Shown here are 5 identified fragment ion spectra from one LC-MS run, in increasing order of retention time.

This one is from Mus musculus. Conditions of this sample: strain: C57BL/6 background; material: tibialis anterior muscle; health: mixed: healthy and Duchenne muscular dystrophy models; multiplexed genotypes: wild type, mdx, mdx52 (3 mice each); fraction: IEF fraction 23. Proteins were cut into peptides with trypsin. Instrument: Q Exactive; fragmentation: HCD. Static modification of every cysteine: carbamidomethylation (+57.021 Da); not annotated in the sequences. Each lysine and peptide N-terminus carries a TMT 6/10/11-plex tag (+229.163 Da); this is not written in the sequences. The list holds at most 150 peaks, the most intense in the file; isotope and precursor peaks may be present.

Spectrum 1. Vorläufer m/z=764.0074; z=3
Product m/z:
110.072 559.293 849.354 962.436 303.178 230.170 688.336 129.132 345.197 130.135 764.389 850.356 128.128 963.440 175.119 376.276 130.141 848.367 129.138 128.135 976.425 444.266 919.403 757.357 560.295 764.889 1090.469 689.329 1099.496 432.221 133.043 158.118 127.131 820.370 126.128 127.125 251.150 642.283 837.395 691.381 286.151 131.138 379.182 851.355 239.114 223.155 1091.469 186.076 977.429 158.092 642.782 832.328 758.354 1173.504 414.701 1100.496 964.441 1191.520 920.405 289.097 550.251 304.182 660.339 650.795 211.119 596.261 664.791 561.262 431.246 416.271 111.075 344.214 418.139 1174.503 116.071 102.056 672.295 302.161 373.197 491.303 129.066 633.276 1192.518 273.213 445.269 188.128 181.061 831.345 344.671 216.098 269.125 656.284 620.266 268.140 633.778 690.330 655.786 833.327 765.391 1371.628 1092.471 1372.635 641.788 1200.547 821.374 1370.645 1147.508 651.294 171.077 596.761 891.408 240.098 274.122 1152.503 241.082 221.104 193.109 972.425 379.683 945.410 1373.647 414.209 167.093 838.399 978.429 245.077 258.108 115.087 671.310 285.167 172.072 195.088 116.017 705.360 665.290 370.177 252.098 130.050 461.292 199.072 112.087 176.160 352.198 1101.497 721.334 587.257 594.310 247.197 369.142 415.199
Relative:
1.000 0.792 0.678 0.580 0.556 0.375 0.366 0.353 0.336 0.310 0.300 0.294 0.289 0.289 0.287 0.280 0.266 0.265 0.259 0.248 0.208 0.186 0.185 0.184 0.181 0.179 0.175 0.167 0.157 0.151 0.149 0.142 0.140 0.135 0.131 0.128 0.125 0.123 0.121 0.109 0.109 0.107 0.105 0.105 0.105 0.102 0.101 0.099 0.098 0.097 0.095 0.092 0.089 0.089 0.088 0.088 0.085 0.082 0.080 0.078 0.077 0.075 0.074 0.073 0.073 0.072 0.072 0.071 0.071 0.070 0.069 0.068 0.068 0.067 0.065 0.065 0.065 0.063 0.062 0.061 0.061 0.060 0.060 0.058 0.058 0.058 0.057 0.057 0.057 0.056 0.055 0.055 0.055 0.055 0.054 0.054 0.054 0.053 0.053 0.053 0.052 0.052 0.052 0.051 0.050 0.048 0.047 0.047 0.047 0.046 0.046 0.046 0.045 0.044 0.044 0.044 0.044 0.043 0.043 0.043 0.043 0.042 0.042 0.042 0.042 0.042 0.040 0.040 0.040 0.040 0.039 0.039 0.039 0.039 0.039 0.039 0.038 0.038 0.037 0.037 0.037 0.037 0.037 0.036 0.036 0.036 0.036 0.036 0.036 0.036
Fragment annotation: y1 175.119; y2 303.178; y3 432.221; y4 561.262; y5 689.329; y6 849.354; y7 962.436; y8 1099.496; y8(2+) 550.251; y9 1200.547; b1 345.197; b2 444.266; b3 559.293; b4 688.336; b5 848.367; b6 919.403; b7 976.425; b8 1090.469; b9 1191.520; b10(2+) 664.791; b11(2+) 721.334; y1-17 158.092; y2-18 285.167; y2-17 286.151; y3-18 414.209; y5-18 671.310; y5-17 672.295; y6-18 831.345; y6-17 832.328; y7-17 945.410; b9-18 1173.504; b10-18(2+) 655.786; b10-17(2+) 656.284; a2 416.271; a4 660.339; a5 820.370; a6 891.408; AG internal 129.066; GN internal 172.072; TH-28 internal 211.119; NT internal 216.098; TH-18 internal 221.104; HL-28 internal 223.155; TH internal 239.114; QE-18 internal 240.098; DE internal 245.077; HL internal 251.150; QE internal 258.108; LC internal 274.122; CQ internal 289.097; THL internal 352.198; CQE internal 418.139; Imm-E 102.056; Imm-H 110.072; Imm-R-17 112.087; Imm-C(cam) 133.043; cleaved tag 230.170; tag reporter 126.128; tag reporter 127.125; tag reporter 127.131; tag reporter 128.128; tag reporter 128.135; tag reporter 129.132; tag reporter 129.138; tag reporter 130.135; tag reporter 130.141; tag reporter 131.138; Imm-H M+1 111.075; y2 M+1 304.182; b2 M+1 445.269; b3 M+1 560.295; b10(2+) M+1 665.290; y5 M+1 690.330; a5 M+1 821.374; y6-17 M+1 833.327; y6 M+1 850.356; y6 M+2 851.355; b6 M+1 920.405; y7 M+1 963.440; y7 M+2 964.441; b7 M+1 977.429; b7 M+2 978.429; b8 M+1 1091.469; b8 M+2 1092.471; y8 M+1 1100.496; y8 M+2 1101.497; b9-18 M+1 1174.503; b9 M+1 1192.518
First choice: DVDECAGNTHLCQEEQR
How sure: near certain
Share of listed intensity explained: 76%
Protein's organism: Mus musculus
Precursor neutral mass: 2289.000 Da

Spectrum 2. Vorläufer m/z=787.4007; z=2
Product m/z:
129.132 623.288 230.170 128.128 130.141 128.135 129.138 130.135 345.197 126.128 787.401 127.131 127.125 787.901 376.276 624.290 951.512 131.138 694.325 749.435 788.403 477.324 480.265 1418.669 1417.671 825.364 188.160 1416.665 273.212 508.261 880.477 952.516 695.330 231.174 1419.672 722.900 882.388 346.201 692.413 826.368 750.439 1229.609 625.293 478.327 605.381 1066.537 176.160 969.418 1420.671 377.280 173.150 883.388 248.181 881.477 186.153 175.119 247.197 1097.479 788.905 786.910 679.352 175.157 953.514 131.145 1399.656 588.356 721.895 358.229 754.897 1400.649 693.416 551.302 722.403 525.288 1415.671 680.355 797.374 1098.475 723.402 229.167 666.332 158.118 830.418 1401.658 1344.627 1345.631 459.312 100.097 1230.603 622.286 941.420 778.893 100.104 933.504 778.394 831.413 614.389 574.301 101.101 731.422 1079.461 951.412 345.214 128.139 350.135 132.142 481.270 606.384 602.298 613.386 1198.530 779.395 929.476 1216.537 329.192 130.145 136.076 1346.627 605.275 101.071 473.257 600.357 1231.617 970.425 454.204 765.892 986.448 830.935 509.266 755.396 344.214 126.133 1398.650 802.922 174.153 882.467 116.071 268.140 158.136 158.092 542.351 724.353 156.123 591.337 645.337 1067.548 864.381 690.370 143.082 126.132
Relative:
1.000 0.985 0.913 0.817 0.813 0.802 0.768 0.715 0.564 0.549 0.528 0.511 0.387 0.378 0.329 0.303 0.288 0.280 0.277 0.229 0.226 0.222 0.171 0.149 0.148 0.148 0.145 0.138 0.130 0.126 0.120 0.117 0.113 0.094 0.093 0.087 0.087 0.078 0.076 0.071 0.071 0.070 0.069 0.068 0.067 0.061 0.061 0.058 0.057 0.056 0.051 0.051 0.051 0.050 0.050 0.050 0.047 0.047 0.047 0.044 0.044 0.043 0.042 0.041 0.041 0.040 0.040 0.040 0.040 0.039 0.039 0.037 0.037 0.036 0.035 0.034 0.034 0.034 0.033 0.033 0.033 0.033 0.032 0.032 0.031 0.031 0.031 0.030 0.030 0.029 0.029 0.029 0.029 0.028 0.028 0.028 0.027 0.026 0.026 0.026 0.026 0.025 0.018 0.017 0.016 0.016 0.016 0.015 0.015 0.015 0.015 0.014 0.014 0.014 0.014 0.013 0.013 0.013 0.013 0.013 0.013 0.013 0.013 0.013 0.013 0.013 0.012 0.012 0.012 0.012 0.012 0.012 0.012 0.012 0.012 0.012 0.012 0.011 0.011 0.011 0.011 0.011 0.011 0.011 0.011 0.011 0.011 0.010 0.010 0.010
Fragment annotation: y1 376.276; y2 477.324; y3 605.381; y4 692.413; y5 749.435; y6 880.477; y7 951.512; y8 1066.537; y9 1229.609; b1 345.197; b2 508.261; b3 623.288; b4 694.325; b5 825.364; b6 882.388; b7 969.418; b8 1097.479; b9 1198.530; y2-18 459.312; y3-17 588.356; y5-18 731.422; y7-18 933.504; b3-18 605.275; b6-18 864.381; b7-18 951.412; b8-18 1079.461; a2 480.265; a4 666.332; a5 797.374; a7 941.420; precursor-18(2+) 778.394; precursor(2+) 787.401; YDA internal 350.135; Imm-Q 101.071; Imm-Y 136.076; cleaved tag 230.170; tag reporter 126.128; tag reporter 126.132; tag reporter 126.133; tag reporter 127.125; tag reporter 127.131; tag reporter 128.128; tag reporter 128.135; tag reporter 128.139; tag reporter 129.132; tag reporter 129.138; tag reporter 130.135; tag reporter 130.141; tag reporter 130.145; tag reporter 131.138; tag reporter 131.145; tag reporter M+1 132.142; cleaved tag M+1 231.174; b1 M+1 346.201; y1 M+1 377.280; y2 M+1 478.327; a2 M+1 481.270; b2 M+1 509.266; y3 M+1 606.384; b3 M+1 624.290; b3 M+2 625.293; y4 M+1 693.416; b4 M+1 695.330; y5 M+1 750.439; precursor-18(2+) M+1 778.893; precursor-18(2+) M+2 779.395; precursor(2+) M+1 787.901; precursor(2+) M+2 788.403; precursor(2+) M+3 788.905; b5 M+1 826.368; y6 M+1 881.477; b6 M+1 883.388; y7 M+1 952.516; y7 M+2 953.514; b7 M+1 970.425; y8 M+1 1067.548; b8 M+1 1098.475; y9 M+1 1230.603
First choice: DYDAMGSQTK
How sure: near certain
Share of listed intensity explained: 85%
Protein's organism: Mus musculus
Precursor neutral mass: 1572.787 Da

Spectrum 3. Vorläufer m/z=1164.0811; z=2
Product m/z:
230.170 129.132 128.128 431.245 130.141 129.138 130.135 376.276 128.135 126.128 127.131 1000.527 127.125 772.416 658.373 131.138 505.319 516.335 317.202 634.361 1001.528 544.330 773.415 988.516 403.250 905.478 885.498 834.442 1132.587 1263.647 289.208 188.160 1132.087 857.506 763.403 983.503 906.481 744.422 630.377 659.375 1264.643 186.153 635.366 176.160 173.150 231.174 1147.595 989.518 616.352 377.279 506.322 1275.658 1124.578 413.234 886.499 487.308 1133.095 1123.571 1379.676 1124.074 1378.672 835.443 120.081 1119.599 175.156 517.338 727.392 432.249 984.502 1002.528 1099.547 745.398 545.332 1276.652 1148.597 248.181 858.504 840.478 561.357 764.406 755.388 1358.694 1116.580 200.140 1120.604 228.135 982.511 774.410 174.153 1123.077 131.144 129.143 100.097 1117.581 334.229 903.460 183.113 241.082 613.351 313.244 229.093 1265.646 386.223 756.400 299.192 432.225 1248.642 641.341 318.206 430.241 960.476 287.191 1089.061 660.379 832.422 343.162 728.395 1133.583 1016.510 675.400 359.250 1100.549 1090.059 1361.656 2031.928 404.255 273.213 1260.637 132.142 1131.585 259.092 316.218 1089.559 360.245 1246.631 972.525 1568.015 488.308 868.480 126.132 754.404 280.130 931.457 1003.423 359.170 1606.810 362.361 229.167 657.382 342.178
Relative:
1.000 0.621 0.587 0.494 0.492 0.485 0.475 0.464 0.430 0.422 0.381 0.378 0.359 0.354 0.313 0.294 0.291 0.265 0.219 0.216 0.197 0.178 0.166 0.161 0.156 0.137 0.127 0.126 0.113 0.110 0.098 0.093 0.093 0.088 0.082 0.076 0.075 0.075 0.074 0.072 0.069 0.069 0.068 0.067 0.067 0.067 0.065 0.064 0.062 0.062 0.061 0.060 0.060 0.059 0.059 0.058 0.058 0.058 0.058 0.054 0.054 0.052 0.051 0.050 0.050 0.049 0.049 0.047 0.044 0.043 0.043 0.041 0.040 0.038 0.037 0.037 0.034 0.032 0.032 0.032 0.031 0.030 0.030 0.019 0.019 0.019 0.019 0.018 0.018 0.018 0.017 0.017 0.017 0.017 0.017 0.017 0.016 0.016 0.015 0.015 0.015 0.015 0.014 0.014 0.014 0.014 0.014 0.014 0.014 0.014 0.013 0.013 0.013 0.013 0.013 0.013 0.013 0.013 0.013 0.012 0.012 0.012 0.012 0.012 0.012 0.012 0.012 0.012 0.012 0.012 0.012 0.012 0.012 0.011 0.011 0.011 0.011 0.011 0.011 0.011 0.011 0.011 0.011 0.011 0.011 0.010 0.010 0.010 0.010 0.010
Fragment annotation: y1 376.276; y2 505.319; y3 634.361; y4 763.403; y5 834.442; y6 905.478; b1 317.202; b2 431.245; b3 544.330; b4 658.373; b5 772.416; b6 885.498; b7 1000.527; b8 1147.595; b9 1275.658; y1-17 359.250; y2-18 487.308; y3-18 616.352; y4-18 745.398; y7-64 988.516; y8-64 1116.580; y9-64 1263.647; y10-64 1378.672; b2-18 413.234; b4-17 641.341; b5-18 754.404; b5-17 755.388; b6-17 868.480; b7-18 982.511; b7-17 983.503; b10-64 1358.694; a1 289.208; a2 403.250; a3 516.335; a4 630.377; a5 744.422; a6 857.506; a7 972.525; a8 1119.599; precursor-64(2+) 1132.087; NL-28 internal 200.140; NL internal 228.135; NN internal 229.093; EE-18 internal 241.082; EE internal 259.092; NLN internal 342.178; NID internal 343.162; Imm-F 120.081; cleaved tag 230.170; tag reporter 126.128; tag reporter 126.132; tag reporter 127.125; tag reporter 127.131; tag reporter 128.128; tag reporter 128.135; tag reporter 129.132; tag reporter 129.138; tag reporter 129.143; tag reporter 130.135; tag reporter 130.141; tag reporter 131.138; tag reporter 131.144; tag reporter M+1 132.142; cleaved tag M+1 231.174; b1 M+1 318.206; y1 M+1 377.279; a2 M+1 404.255; b2 M+1 432.249; y2-18 M+1 488.308; y2 M+1 506.322; a3 M+1 517.338; b3 M+1 545.332; y3 M+1 635.366; b4 M+1 659.375; b4 M+2 660.379; y4 M+1 764.406; b5 M+1 773.415; y5 M+1 835.443; a6 M+1 858.504; b6 M+1 886.499; y6 M+1 906.481; b7-17 M+1 984.502; y7-64 M+1 989.518; b7 M+1 1001.528; b7 M+2 1002.528; y8-64 M+1 1117.581; a8 M+1 1120.604; precursor-64(2+) M+1 1132.587; precursor-64(2+) M+2 1133.095; b8 M+1 1148.597; y9-64 M+1 1264.643; y9-64 M+2 1265.646; b9 M+1 1276.652; y10-64 M+1 1379.676
First choice: SNLNNIDFQM(+15.99)AAEEEK
How sure: near certain
Share of listed intensity explained: 91%
Protein's organism: Mus musculus
Precursor neutral mass: 2326.148 Da

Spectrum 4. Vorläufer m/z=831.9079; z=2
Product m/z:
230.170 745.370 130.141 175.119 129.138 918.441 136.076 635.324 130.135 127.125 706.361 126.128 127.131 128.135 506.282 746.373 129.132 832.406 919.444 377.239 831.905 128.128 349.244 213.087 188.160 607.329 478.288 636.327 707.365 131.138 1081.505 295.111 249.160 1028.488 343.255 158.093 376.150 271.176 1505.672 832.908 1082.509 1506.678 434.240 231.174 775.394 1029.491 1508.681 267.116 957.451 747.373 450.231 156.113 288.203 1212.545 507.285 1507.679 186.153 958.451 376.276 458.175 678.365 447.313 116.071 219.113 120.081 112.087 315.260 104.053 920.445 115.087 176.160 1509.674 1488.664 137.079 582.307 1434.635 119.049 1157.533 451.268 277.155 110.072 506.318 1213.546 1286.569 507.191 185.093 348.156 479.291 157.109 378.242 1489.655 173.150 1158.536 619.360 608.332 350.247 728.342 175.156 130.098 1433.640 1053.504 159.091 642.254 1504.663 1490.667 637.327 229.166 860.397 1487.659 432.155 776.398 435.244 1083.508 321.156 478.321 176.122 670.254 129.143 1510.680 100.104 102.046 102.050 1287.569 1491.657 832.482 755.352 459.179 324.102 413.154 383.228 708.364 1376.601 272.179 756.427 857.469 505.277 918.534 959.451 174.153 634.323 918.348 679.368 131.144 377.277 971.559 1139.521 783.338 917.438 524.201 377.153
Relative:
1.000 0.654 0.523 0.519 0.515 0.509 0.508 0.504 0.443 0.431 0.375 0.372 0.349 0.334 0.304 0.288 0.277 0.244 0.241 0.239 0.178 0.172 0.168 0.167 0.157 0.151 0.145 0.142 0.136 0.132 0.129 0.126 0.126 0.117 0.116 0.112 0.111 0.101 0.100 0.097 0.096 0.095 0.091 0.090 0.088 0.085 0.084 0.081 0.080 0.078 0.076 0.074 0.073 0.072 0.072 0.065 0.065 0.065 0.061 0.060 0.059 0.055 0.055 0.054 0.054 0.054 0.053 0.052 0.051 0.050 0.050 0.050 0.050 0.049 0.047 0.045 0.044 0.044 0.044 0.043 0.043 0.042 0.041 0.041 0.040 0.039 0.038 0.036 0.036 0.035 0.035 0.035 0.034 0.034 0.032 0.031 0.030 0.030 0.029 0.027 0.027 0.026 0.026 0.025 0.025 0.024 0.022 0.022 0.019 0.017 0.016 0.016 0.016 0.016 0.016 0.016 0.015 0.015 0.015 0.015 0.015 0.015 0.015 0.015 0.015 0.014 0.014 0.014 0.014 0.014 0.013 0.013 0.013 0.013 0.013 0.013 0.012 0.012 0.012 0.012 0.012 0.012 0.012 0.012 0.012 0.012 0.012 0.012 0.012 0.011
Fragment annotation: y1 175.119; y2 288.203; y3 451.268; y4 582.307; y5 745.370; y6 860.397; y7 957.451; y8 1028.488; y9 1157.533; y10 1286.569; b1 377.239; b2 506.282; b3 635.324; b4 706.361; b6 918.441; b7 1081.505; b8 1212.545; y1-18 157.109; y1-17 158.093; y2-17 271.176; y3-17 434.240; y5-17 728.342; y9-18 1139.521; a1 349.244; a2 478.288; a3 607.329; a4 678.365; a7 1053.504; precursor(2+) 831.905; PD-28 internal 185.093; PD internal 213.087; YL-28 internal 249.160; YM-28 internal 267.116; YL internal 277.155; YM internal 295.111; PDY internal 376.150; YMY internal 458.175; PDYM internal 507.191; PDYMY internal 670.254; PDYMYL internal 783.338; Imm-M 104.053; Imm-R-17 112.087; Imm-F 120.081; Imm-Y 136.076; cleaved tag 230.170; tag reporter 126.128; tag reporter 127.125; tag reporter 127.131; tag reporter 128.128; tag reporter 128.135; tag reporter 129.132; tag reporter 129.138; tag reporter 129.143; tag reporter 130.135; tag reporter 130.141; tag reporter 131.138; tag reporter 131.144; Imm-Y M+1 137.079; y1 M+1 176.122; cleaved tag M+1 231.174; y2-17 M+1 272.179; a1 M+1 350.247; PDY internal M+1 377.153; b1 M+1 378.242; y3-17 M+1 435.244; YMY internal M+1 459.179; a2 M+1 479.291; b2 M+1 507.285; a3 M+1 608.332; b3 M+1 636.327; b3 M+2 637.327; a4 M+1 679.368; b4 M+1 707.365; b4 M+2 708.364; y5 M+1 746.373; y5 M+2 747.373; precursor(2+) M+1 832.406; precursor(2+) M+2 832.908; b6 M+1 919.444; b6 M+2 920.445; y7 M+1 958.451; y7 M+2 959.451; y8 M+1 1029.491; b7 M+1 1082.509; b7 M+2 1083.508; y9 M+1 1158.536; b8 M+1 1213.546; y10 M+1 1287.569
First choice: FEEAPDYMYLR
How sure: near certain
Share of listed intensity explained: 85%
Protein's organism: Mus musculus
Precursor neutral mass: 1661.801 Da

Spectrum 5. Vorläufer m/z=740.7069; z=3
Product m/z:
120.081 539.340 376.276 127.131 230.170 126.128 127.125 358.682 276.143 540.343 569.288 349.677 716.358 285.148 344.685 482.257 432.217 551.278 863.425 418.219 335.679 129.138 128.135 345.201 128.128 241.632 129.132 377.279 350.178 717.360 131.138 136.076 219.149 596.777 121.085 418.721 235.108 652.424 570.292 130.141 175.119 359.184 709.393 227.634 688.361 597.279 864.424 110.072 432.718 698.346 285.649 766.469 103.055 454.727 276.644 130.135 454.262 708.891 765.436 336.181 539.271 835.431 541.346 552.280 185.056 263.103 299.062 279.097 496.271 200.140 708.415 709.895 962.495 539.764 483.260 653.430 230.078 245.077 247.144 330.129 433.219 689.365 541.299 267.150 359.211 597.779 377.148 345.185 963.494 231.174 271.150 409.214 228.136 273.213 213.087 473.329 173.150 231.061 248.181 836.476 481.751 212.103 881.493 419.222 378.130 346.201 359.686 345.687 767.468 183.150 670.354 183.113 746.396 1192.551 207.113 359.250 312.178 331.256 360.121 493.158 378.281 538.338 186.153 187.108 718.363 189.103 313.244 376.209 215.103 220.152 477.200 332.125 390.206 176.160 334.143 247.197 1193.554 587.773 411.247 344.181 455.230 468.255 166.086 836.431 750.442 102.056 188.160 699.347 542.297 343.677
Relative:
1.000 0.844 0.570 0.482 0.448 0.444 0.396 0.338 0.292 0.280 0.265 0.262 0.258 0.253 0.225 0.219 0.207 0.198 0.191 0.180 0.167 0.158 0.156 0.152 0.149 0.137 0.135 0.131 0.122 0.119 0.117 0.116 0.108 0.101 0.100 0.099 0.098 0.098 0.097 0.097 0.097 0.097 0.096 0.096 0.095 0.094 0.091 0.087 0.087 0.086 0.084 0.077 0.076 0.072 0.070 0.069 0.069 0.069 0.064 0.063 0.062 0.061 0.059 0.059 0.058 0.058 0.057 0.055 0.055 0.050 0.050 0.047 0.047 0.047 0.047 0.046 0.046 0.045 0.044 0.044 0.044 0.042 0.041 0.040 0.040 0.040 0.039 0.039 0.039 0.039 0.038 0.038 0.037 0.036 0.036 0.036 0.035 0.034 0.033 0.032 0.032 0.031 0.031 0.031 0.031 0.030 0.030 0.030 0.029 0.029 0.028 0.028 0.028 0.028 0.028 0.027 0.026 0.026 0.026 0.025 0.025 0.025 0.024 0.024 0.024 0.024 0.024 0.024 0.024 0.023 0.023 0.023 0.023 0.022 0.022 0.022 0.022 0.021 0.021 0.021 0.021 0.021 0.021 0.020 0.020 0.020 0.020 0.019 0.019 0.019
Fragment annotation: y1 376.276; y2 539.340; y3 652.424; y4 766.469; y5 881.493; b1 345.201; b2 482.257; b2(2+) 241.632; b3 569.288; b3(2+) 285.148; b4 716.358; b4(2+) 358.682; b5 863.425; b5(2+) 432.217; b6 962.495; b6(2+) 481.751; b8 1192.551; b8(2+) 596.777; y1-17 359.250; b3-18 551.278; b3-18(2+) 276.143; b4-18 698.346; b4-18(2+) 349.677; b8-18(2+) 587.773; a2 454.262; a3 541.299; a4 688.361; a5 835.431; VD-28 internal 187.108; NL-28 internal 200.140; SF-28 internal 207.113; VD internal 215.103; FV-28 internal 219.149; NL internal 228.136; DN internal 230.078; DD internal 231.061; SF internal 235.108; FV internal 247.144; DF internal 263.103; VDD internal 330.129; FDN internal 377.148; DDF internal 378.130; FVDD internal 477.200; DDFD internal 493.158; Imm-H 110.072; Imm-F 120.081; Imm-Y 136.076; cleaved tag 230.170; tag reporter 126.128; tag reporter 127.125; tag reporter 127.131; tag reporter 128.128; tag reporter 128.135; tag reporter 129.132; tag reporter 129.138; tag reporter 130.135; tag reporter 130.141; tag reporter 131.138; Imm-F M+1 121.085; FV-28 internal M+1 220.152; cleaved tag M+1 231.174; b3-18(2+) M+1 276.644; b3(2+) M+1 285.649; b1 M+1 346.201; b4-18(2+) M+1 350.178; b4(2+) M+1 359.184; b4(2+) M+2 359.686; y1 M+1 377.279; y1 M+2 378.281; b5(2+) M+1 432.718; b5(2+) M+2 433.219; b2 M+1 483.260; y2 M+1 540.343; y2 M+2 541.346; b3-18 M+1 552.280; b3 M+1 570.292; b8(2+) M+1 597.279; b8(2+) M+2 597.779; y3 M+1 653.430; a4 M+1 689.365; b4-18 M+1 699.347; b4 M+1 717.360; b4 M+2 718.363; y4 M+1 767.468; a5 M+1 836.431; b5 M+1 864.424; b6 M+1 963.494; b8 M+1 1193.554
First choice: DHSFFVDDFDNLYK
How sure: near certain
Share of listed intensity explained: 80%
Protein's organism: Mus musculus
Precursor neutral mass: 2219.099 Da